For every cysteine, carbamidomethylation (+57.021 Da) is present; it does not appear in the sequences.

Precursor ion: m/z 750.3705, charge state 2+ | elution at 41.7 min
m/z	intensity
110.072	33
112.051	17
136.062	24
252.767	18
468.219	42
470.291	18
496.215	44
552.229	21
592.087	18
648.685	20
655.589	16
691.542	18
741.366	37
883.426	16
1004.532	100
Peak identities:
m/z 1004.53: y8
m/z 496.22: b5
m/z 468.22: a5
m/z 741.37: parent-H2O^2+
m/z 110.07: imm H
Top hit: EASAHPSNFRQQK
Reliability: 60%
Other contenders: another sequence or form - 40%
Measured neutral mass: 1498.726 Da

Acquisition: The sample was sourced from Staphylococcus aureus. Sample conditions: material: cytoplasmic proteins; method: label-free nanoLC-MS/MS. The digestion used trypsin.